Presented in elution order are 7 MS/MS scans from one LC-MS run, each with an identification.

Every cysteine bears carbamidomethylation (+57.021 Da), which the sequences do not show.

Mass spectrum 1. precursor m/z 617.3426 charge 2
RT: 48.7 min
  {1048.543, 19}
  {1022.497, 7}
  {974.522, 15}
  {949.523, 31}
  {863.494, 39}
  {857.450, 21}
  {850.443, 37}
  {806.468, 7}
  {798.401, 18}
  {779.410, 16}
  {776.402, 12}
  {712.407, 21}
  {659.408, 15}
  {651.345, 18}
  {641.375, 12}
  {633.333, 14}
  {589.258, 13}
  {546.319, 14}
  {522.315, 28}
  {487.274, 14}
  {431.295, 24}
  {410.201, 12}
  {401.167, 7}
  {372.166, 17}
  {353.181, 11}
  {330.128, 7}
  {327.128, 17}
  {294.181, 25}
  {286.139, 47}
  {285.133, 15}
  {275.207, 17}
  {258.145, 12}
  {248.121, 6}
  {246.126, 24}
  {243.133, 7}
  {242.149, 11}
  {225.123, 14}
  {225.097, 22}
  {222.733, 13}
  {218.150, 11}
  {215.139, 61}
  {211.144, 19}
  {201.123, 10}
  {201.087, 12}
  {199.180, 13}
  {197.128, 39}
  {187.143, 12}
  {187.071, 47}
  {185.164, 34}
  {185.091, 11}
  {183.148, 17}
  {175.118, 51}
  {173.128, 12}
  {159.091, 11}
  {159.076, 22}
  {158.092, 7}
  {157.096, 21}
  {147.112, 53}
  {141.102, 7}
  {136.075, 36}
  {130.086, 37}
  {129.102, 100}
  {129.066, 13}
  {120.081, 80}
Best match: ELQGFLDGVKK (confident, 99%)
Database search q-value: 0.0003
Residues whose order the peaks leave open: E1-L2, G8-V9
Labelled peaks:
  {1048.543, 19} ?
  {1022.497, 7} ?
  {974.522, 15} y9-NH3
  {949.523, 31} ?
  {863.494, 39} y8
  {857.450, 21} ?
  {850.443, 37} ?
  {806.468, 7} y7
  {798.401, 18} ?
  {779.410, 16} ?
  {776.402, 12} ?
  {712.407, 21} ?
  {659.408, 15} y6
  {651.345, 18} ?
  {641.375, 12} ?
  {633.333, 14} ?
  {589.258, 13} ?
  {546.319, 14} y5
  {522.315, 28} ?
  {487.274, 14} y9-H2O++
  {431.295, 24} y4
  {410.201, 12} b4-H2O
  {401.167, 7} ?
  {372.166, 17} ?
  {353.181, 11} b3-H2O
  {330.128, 7} ?
  {327.128, 17} ?
  {294.181, 25} ?
  {286.139, 47} int(LDG)
  {285.133, 15} ?
  {275.207, 17} y2
  {258.145, 12} ?
  {248.121, 6} ?
  {246.126, 24} ?
  {243.133, 7} b2
  {242.149, 11} ?
  {225.123, 14} b2-H2O
  {225.097, 22} ?
  {222.733, 13} ?
  {218.150, 11} ?
  {215.139, 61} a2
  {211.144, 19} ?
  {201.123, 10} ?
  {201.087, 12} ?
  {199.180, 13} ?
  {197.128, 39} ?
  {187.143, 12} ?
  {187.071, 47} ?
  {185.164, 34} ?
  {185.091, 11} ?
  {183.148, 17} ?
  {175.118, 51} ?
  {173.128, 12} ?
  {159.091, 11} ?
  {159.076, 22} ?
  {158.092, 7} ?
  {157.096, 21} ?
  {147.112, 53} y1
  {141.102, 7} ?
  {136.075, 36} ?
  {130.086, 37} y1-NH3
  {129.102, 100} y1-H2O
  {129.066, 13} ?
  {120.081, 80} imm(F)

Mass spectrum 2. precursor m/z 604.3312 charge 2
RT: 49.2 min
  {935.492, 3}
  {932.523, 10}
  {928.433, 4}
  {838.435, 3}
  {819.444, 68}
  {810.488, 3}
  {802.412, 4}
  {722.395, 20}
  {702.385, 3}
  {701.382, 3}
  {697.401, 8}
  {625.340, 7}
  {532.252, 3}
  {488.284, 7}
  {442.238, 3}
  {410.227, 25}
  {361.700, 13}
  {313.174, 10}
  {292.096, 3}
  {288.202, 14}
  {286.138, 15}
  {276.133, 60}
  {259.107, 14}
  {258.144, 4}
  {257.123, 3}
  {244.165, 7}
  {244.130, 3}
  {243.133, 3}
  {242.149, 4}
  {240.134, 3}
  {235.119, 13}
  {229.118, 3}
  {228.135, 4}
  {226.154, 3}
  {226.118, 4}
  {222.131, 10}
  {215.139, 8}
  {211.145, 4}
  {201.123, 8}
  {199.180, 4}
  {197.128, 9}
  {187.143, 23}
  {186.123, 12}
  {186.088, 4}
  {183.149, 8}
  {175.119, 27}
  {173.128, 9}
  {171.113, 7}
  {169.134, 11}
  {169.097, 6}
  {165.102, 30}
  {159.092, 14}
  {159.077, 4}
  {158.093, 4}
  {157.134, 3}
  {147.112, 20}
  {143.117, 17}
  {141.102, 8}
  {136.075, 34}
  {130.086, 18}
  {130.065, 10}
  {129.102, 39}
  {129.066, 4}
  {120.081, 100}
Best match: FQIPPHAELR (confident, 99%)
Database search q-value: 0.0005
Residues whose order the peaks leave open: F1-Q2, A7-E8
Labelled peaks:
  {935.492, 3} ?
  {932.523, 10} y8
  {928.433, 4} ?
  {838.435, 3} ?
  {819.444, 68} y7
  {810.488, 3} ?
  {802.412, 4} y7-NH3
  {722.395, 20} y6
  {702.385, 3} ?
  {701.382, 3} ?
  {697.401, 8} ?
  {625.340, 7} y5
  {532.252, 3} int(PPHAE)
  {488.284, 7} y4
  {442.238, 3} ?
  {410.227, 25} y7++
  {361.700, 13} y6++
  {313.174, 10} y5++
  {292.096, 3} ?
  {288.202, 14} y2
  {286.138, 15} ?
  {276.133, 60} b2
  {259.107, 14} b2-NH3
  {258.144, 4} ?
  {257.123, 3} ?
  {244.165, 7} ?
  {244.130, 3} ?
  {243.133, 3} int(EL)
  {242.149, 4} int(QI)
  {240.134, 3} ?
  {235.119, 13} int(PH)
  {229.118, 3} ?
  {228.135, 4} ?
  {226.154, 3} ?
  {226.118, 4} ?
  {222.131, 10} ?
  {215.139, 8} int(EL-CO)
  {211.145, 4} int(IP)
  {201.123, 8} ?
  {199.180, 4} ?
  {197.128, 9} ?
  {187.143, 23} ?
  {186.123, 12} ?
  {186.088, 4} ?
  {183.149, 8} int(IP-CO)
  {175.119, 27} y1
  {173.128, 9} ?
  {171.113, 7} ?
  {169.134, 11} ?
  {169.097, 6} ?
  {165.102, 30} ?
  {159.092, 14} ?
  {159.077, 4} ?
  {158.093, 4} y1-NH3
  {157.134, 3} ?
  {147.112, 20} ?
  {143.117, 17} ?
  {141.102, 8} ?
  {136.075, 34} ?
  {130.086, 18} ?
  {130.065, 10} ?
  {129.102, 39} ?
  {129.066, 4} ?
  {120.081, 100} imm(F)

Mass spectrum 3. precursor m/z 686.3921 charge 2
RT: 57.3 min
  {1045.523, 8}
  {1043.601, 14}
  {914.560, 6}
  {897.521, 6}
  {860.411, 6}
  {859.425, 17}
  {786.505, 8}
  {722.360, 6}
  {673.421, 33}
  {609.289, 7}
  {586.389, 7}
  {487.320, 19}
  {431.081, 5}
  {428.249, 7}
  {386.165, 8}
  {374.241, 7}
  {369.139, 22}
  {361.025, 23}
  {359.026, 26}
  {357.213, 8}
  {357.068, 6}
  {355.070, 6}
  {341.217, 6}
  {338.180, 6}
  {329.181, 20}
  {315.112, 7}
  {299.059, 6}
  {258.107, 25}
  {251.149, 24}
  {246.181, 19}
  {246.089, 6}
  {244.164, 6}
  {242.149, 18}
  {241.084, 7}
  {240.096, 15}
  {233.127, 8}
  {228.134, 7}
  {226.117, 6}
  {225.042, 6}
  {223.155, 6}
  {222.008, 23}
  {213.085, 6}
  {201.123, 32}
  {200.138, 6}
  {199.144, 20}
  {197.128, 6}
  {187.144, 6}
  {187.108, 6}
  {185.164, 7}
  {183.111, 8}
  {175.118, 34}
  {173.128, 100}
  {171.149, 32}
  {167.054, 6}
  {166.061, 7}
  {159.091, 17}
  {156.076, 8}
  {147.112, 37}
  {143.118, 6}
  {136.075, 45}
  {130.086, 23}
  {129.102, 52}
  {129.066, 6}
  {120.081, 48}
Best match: TVQEQLSVLQVK (confident, 99%)
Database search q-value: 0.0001
Residues whose order the peaks leave open: T1-V2
Labelled peaks:
  {1045.523, 8} ?
  {1043.601, 14} y9
  {914.560, 6} y8
  {897.521, 6} ?
  {860.411, 6} ?
  {859.425, 17} ?
  {786.505, 8} y7
  {722.360, 6} ?
  {673.421, 33} y6
  {609.289, 7} ?
  {586.389, 7} y5
  {487.320, 19} y4
  {431.081, 5} ?
  {428.249, 7} int(QLSV)
  {386.165, 8} int(QEQ)
  {374.241, 7} y3
  {369.139, 22} ?
  {361.025, 23} ?
  {359.026, 26} ?
  {357.213, 8} y3-NH3
  {357.068, 6} ?
  {355.070, 6} ?
  {341.217, 6} int(VLQ)
  {338.180, 6} ?
  {329.181, 20} b3
  {315.112, 7} ?
  {299.059, 6} ?
  {258.107, 25} ?
  {251.149, 24} ?
  {246.181, 19} y2
  {246.089, 6} ?
  {244.164, 6} ?
  {242.149, 18} ?
  {241.084, 7} ?
  {240.096, 15} ?
  {233.127, 8} ?
  {228.134, 7} ?
  {226.117, 6} ?
  {225.042, 6} ?
  {223.155, 6} ?
  {222.008, 23} ?
  {213.085, 6} ?
  {201.123, 32} b2
  {200.138, 6} ?
  {199.144, 20} ?
  {197.128, 6} ?
  {187.144, 6} ?
  {187.108, 6} ?
  {185.164, 7} ?
  {183.111, 8} b2-H2O
  {175.118, 34} ?
  {173.128, 100} a2
  {171.149, 32} ?
  {167.054, 6} ?
  {166.061, 7} ?
  {159.091, 17} ?
  {156.076, 8} ?
  {147.112, 37} y1
  {143.118, 6} ?
  {136.075, 45} ?
  {130.086, 23} y1-NH3
  {129.102, 52} y1-H2O
  {129.066, 6} ?
  {120.081, 48} ?

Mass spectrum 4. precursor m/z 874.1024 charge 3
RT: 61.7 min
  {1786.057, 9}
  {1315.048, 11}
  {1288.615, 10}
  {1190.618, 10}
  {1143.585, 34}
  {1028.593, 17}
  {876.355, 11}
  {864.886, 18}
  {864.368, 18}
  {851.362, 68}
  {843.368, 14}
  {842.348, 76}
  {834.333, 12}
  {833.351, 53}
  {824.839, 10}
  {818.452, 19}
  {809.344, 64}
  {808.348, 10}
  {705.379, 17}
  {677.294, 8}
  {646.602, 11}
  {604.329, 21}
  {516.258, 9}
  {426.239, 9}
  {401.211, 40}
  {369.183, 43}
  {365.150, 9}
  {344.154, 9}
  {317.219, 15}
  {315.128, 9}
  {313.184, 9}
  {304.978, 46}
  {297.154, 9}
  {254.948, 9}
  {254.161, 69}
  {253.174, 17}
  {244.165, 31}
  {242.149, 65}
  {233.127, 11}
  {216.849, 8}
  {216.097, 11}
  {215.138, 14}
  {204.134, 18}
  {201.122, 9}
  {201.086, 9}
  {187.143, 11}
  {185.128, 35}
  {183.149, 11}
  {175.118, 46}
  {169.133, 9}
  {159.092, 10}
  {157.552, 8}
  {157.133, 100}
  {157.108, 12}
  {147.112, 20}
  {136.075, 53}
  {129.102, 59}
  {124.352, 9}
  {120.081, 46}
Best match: ALGAADLMEHHSGSQSPLLTTGELGK (fairly confident, 90%)
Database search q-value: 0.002
Residues whose order the peaks leave open: A1-L2, A5-S16, P17-L18, T21-E23
Labelled peaks:
  {1786.057, 9} ?
  {1315.048, 11} ?
  {1288.615, 10} ?
  {1190.618, 10} ?
  {1143.585, 34} ?
  {1028.593, 17} y10
  {876.355, 11} ?
  {864.886, 18} ?
  {864.368, 18} ?
  {851.362, 68} ?
  {843.368, 14} ?
  {842.348, 76} ?
  {834.333, 12} ?
  {833.351, 53} ?
  {824.839, 10} ?
  {818.452, 19} y8
  {809.344, 64} ?
  {808.348, 10} ?
  {705.379, 17} y7
  {677.294, 8} ?
  {646.602, 11} ?
  {604.329, 21} y6
  {516.258, 9} ?
  {426.239, 9} ?
  {401.211, 40} ?
  {369.183, 43} ?
  {365.150, 9} ?
  {344.154, 9} ?
  {317.219, 15} y3
  {315.128, 9} int(GAAD)
  {313.184, 9} b4
  {304.978, 46} ?
  {297.154, 9} ?
  {254.948, 9} ?
  {254.161, 69} ?
  {253.174, 17} ?
  {244.165, 31} ?
  {242.149, 65} b3
  {233.127, 11} ?
  {216.849, 8} ?
  {216.097, 11} ?
  {215.138, 14} ?
  {204.134, 18} y2
  {201.122, 9} ?
  {201.086, 9} ?
  {187.143, 11} ?
  {185.128, 35} b2
  {183.149, 11} ?
  {175.118, 46} ?
  {169.133, 9} ?
  {159.092, 10} ?
  {157.552, 8} ?
  {157.133, 100} a2
  {157.108, 12} ?
  {147.112, 20} y1
  {136.075, 53} ?
  {129.102, 59} y1-H2O
  {124.352, 9} ?
  {120.081, 46} ?

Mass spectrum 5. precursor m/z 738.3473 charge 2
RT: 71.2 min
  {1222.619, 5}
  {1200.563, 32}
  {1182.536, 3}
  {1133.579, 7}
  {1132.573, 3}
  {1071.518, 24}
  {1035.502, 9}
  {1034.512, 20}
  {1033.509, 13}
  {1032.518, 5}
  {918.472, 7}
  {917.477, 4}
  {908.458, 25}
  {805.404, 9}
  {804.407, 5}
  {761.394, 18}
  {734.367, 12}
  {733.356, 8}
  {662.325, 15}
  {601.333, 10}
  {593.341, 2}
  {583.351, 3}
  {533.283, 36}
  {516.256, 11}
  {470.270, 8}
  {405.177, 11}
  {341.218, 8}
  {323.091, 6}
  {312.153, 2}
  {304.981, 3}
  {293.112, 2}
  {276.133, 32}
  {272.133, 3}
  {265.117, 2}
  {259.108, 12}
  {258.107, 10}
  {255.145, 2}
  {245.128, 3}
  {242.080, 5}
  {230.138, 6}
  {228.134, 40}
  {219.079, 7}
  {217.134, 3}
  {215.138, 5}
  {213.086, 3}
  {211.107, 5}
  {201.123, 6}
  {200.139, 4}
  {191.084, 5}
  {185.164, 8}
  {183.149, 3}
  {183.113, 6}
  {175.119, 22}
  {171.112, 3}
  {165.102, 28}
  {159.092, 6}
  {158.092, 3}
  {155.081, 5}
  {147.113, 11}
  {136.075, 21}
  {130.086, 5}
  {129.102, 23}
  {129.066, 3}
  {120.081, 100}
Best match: FQEYFVEPFNR (confident, 99%)
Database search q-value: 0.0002
Residues whose order the peaks leave open: F1-Q2, P8-N10
Labelled peaks:
  {1222.619, 5} ?
  {1200.563, 32} y9
  {1182.536, 3} ?
  {1133.579, 7} ?
  {1132.573, 3} ?
  {1071.518, 24} y8
  {1035.502, 9} ?
  {1034.512, 20} ?
  {1033.509, 13} ?
  {1032.518, 5} ?
  {918.472, 7} ?
  {917.477, 4} ?
  {908.458, 25} y7
  {805.404, 9} ?
  {804.407, 5} ?
  {761.394, 18} y6
  {734.367, 12} ?
  {733.356, 8} ?
  {662.325, 15} y5
  {601.333, 10} ?
  {593.341, 2} ?
  {583.351, 3} ?
  {533.283, 36} y4
  {516.256, 11} y4-NH3
  {470.270, 8} ?
  {405.177, 11} b3
  {341.218, 8} ?
  {323.091, 6} ?
  {312.153, 2} ?
  {304.981, 3} ?
  {293.112, 2} int(EY)
  {276.133, 32} b2
  {272.133, 3} y2-NH3
  {265.117, 2} int(EY-CO)
  {259.108, 12} b2-NH3
  {258.107, 10} int(QE)
  {255.145, 2} ?
  {245.128, 3} int(PF)
  {242.080, 5} ?
  {230.138, 6} ?
  {228.134, 40} ?
  {219.079, 7} ?
  {217.134, 3} int(PF-CO)
  {215.138, 5} ?
  {213.086, 3} ?
  {211.107, 5} ?
  {201.123, 6} ?
  {200.139, 4} ?
  {191.084, 5} ?
  {185.164, 8} ?
  {183.149, 3} ?
  {183.113, 6} ?
  {175.119, 22} y1
  {171.112, 3} ?
  {165.102, 28} ?
  {159.092, 6} ?
  {158.092, 3} y1-NH3
  {155.081, 5} ?
  {147.113, 11} ?
  {136.075, 21} imm(Y)
  {130.086, 5} ?
  {129.102, 23} ?
  {129.066, 3} ?
  {120.081, 100} imm(F)

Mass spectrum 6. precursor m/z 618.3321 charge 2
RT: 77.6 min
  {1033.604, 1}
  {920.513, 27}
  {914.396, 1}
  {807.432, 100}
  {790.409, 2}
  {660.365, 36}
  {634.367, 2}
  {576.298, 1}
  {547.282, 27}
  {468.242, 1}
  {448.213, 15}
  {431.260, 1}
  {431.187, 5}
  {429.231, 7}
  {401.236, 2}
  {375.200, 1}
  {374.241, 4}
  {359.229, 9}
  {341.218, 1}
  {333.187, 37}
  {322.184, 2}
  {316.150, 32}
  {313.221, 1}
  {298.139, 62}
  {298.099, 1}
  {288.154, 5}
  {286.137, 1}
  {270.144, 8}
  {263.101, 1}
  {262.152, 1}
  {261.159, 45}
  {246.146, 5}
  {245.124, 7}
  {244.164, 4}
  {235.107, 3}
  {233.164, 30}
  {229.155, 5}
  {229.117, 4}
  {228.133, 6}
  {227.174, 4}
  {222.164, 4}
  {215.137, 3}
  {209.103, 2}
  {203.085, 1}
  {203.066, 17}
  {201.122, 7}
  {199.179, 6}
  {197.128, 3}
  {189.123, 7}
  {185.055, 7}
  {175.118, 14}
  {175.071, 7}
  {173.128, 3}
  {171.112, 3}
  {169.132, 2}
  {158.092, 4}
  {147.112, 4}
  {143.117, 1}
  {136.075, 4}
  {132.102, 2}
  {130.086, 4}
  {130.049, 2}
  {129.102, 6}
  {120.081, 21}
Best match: DSLIFLVDASR (confident, 99%)
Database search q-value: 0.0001
Residues whose order the peaks leave open: D1-S2
Labelled peaks:
  {1033.604, 1} y9
  {920.513, 27} y8
  {914.396, 1} ?
  {807.432, 100} y7
  {790.409, 2} y7-NH3
  {660.365, 36} y6
  {634.367, 2} ?
  {576.298, 1} b5
  {547.282, 27} y5
  {468.242, 1} ?
  {448.213, 15} y4
  {431.260, 1} ?
  {431.187, 5} y4-NH3
  {429.231, 7} b4
  {401.236, 2} a4
  {375.200, 1} ?
  {374.241, 4} int(LIF)
  {359.229, 9} ?
  {341.218, 1} ?
  {333.187, 37} y3
  {322.184, 2} ?
  {316.150, 32} b3
  {313.221, 1} ?
  {298.139, 62} b3-H2O
  {298.099, 1} ?
  {288.154, 5} a3
  {286.137, 1} int(VDA)
  {270.144, 8} ?
  {263.101, 1} ?
  {262.152, 1} y2
  {261.159, 45} int(IF)
  {246.146, 5} ?
  {245.124, 7} y2-NH3
  {244.164, 4} ?
  {235.107, 3} ?
  {233.164, 30} int(IF-CO)
  {229.155, 5} ?
  {229.117, 4} ?
  {228.133, 6} ?
  {227.174, 4} int(LI)
  {222.164, 4} ?
  {215.137, 3} ?
  {209.103, 2} ?
  {203.085, 1} ?
  {203.066, 17} b2
  {201.122, 7} int(SL)
  {199.179, 6} int(LI-CO)
  {197.128, 3} ?
  {189.123, 7} ?
  {185.055, 7} b2-H2O
  {175.118, 14} y1
  {175.071, 7} a2
  {173.128, 3} int(SL-CO)
  {171.112, 3} ?
  {169.132, 2} ?
  {158.092, 4} y1-NH3
  {147.112, 4} ?
  {143.117, 1} ?
  {136.075, 4} ?
  {132.102, 2} ?
  {130.086, 4} ?
  {130.049, 2} ?
  {129.102, 6} ?
  {120.081, 21} imm(F)

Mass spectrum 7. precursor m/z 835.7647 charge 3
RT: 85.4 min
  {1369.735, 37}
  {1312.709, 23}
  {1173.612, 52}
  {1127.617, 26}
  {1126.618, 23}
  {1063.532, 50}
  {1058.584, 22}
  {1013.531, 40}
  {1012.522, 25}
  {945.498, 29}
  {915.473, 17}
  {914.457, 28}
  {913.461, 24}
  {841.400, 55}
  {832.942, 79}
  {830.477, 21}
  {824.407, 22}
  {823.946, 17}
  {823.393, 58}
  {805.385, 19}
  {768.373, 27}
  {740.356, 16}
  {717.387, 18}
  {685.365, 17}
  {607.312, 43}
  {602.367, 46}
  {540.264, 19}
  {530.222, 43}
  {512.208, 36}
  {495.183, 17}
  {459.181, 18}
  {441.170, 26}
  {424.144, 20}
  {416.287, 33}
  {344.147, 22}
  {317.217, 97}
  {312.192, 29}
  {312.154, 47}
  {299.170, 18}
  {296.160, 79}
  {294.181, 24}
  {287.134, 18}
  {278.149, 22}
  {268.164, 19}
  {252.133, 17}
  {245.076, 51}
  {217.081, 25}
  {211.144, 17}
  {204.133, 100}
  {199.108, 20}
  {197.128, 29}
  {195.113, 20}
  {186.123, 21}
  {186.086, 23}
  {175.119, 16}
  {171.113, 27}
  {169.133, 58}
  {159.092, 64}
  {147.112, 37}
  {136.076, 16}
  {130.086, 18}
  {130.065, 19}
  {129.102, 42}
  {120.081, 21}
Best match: TGQGDAPLTPPTPVDLDLDWVLGK (confident, 99%)
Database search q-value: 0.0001
Residues whose order the peaks leave open: T1-Q3, G4-D5, P7-L8, P10-T12, P13-V14
Labelled peaks:
  {1369.735, 37} y12
  {1312.709, 23} ?
  {1173.612, 52} y10
  {1127.617, 26} ?
  {1126.618, 23} ?
  {1063.532, 50} ?
  {1058.584, 22} y9
  {1013.531, 40} ?
  {1012.522, 25} ?
  {945.498, 29} y8
  {915.473, 17} ?
  {914.457, 28} ?
  {913.461, 24} ?
  {841.400, 55} b9
  {832.942, 79} y15++
  {830.477, 21} y7
  {824.407, 22} ?
  {823.946, 17} y15-H2O++
  {823.393, 58} b9-H2O
  {805.385, 19} ?
  {768.373, 27} ?
  {740.356, 16} b8
  {717.387, 18} y6
  {685.365, 17} y12++
  {607.312, 43} ?
  {602.367, 46} y5
  {540.264, 19} int(PVDLD)
  {530.222, 43} b6
  {512.208, 36} b6-H2O
  {495.183, 17} ?
  {459.181, 18} b5
  {441.170, 26} b5-H2O
  {424.144, 20} ?
  {416.287, 33} y4
  {344.147, 22} ?
  {317.217, 97} y3
  {312.192, 29} int(PLT)
  {312.154, 47} int(PVD)
  {299.170, 18} ?
  {296.160, 79} int(TPP)
  {294.181, 24} int(PLT-H2O)
  {287.134, 18} b3
  {278.149, 22} int(TPP-H2O)
  {268.164, 19} ?
  {252.133, 17} ?
  {245.076, 51} ?
  {217.081, 25} ?
  {211.144, 17} int(PL)
  {204.133, 100} y2
  {199.108, 20} int(TP)
  {197.128, 29} int(PV)
  {195.113, 20} int(PP)
  {186.123, 21} y2-H2O
  {186.086, 23} int(GQ)
  {175.119, 16} ?
  {171.113, 27} int(LG)
  {169.133, 58} int(PV-CO)
  {159.092, 64} imm(W)
  {147.112, 37} y1
  {136.076, 16} ?
  {130.086, 18} y1-NH3
  {130.065, 19} ?
  {129.102, 42} y1-H2O
  {120.081, 21} ?

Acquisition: The specimen is from Mus musculus. Experimental condition: material: male germ cells; fraction: fraction 3. Digestion was done with trypsin. MS2 spectra: HCD, acquired on Q Exactive HF.